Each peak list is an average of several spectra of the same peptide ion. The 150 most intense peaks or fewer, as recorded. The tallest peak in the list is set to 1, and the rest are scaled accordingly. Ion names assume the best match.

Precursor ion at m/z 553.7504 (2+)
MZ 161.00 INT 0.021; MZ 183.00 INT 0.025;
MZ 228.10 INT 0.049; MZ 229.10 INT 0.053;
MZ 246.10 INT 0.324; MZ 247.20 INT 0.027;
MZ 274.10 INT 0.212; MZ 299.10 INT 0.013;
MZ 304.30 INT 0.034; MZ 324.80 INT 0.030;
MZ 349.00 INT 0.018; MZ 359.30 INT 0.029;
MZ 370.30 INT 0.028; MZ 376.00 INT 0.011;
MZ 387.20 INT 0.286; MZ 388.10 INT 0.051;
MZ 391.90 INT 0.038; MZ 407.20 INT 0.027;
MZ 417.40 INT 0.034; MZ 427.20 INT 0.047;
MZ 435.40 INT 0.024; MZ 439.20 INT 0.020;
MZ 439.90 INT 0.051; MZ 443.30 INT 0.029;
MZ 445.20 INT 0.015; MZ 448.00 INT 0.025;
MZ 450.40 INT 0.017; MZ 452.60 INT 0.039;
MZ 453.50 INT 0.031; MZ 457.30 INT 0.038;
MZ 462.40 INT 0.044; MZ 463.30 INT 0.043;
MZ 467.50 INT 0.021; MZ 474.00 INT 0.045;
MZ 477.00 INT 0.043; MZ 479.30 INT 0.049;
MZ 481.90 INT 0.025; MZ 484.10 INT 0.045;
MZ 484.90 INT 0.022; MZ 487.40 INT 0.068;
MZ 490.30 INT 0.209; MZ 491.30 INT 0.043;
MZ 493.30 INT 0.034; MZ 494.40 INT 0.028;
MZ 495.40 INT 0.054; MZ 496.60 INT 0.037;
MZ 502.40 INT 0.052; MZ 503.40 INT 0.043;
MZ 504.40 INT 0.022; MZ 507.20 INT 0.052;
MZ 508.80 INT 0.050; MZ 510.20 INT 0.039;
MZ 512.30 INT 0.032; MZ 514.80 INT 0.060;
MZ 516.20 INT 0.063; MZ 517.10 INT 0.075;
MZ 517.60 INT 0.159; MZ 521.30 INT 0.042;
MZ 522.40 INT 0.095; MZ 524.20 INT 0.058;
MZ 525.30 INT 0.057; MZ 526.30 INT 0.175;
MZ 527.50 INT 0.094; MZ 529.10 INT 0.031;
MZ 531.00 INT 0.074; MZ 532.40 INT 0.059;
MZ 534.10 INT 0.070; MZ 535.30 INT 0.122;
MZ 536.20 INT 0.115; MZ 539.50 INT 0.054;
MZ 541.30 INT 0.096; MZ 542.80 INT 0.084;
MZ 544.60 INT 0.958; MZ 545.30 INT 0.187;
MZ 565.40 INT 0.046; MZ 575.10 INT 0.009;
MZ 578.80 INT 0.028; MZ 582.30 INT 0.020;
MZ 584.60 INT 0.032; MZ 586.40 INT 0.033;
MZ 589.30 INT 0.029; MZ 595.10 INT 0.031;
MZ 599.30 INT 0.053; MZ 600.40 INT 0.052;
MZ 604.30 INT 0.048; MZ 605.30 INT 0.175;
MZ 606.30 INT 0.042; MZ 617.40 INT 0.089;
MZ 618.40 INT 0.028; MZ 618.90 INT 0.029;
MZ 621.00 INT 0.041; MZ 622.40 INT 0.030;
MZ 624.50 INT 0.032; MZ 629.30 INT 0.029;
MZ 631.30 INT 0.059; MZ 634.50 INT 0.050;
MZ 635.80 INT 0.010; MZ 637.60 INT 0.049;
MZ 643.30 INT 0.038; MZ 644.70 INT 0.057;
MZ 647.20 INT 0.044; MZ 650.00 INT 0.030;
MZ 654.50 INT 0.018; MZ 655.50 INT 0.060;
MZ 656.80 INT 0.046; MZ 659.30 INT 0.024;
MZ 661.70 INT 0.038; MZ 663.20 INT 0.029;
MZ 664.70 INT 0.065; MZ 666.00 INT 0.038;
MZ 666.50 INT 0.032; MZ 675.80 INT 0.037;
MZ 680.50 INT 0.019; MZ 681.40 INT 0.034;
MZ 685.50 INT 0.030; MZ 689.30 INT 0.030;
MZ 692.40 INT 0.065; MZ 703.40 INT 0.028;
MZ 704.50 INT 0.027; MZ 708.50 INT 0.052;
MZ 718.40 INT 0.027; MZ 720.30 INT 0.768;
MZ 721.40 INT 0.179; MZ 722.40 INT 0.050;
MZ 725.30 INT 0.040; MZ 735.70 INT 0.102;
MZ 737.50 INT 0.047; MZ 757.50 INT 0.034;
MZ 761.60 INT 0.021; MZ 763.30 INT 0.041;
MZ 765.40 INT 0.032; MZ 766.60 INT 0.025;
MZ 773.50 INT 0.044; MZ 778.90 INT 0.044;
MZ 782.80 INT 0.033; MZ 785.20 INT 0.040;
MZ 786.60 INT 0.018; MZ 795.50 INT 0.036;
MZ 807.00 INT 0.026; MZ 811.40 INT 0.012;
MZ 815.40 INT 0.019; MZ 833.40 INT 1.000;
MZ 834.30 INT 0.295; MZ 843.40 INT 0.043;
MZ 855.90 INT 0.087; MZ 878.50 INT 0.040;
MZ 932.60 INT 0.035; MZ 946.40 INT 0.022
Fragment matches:
490.30  y3+
605.30  y4+
720.30  y5+
833.40  y6+
274.10  b2+
387.20  b3+
617.40  b5+
815.40  y6-H2O+
599.30  b5-H2O+
246.10  a2+
544.60  precursor-H2O++
388.10  b3+ 13C
491.30  y3+ 13C
606.30  y4+ 13C
618.40  b5+ 13C
721.40  y5+ 13C
834.30  y6+ 13C
Putative IDs:
  C[Carbamidomethyl]LIDDWER	0.99
Modified residues: carbamidomethylation on C1 | Calculated mass: 1105.4862 Da | Taxon: Schizosaccharomyces pombe

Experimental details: The sample originates from Schizosaccharomyces pombe. The experiment used CID for fragmentation. Fragment m/z values are accurate only to about 0.5.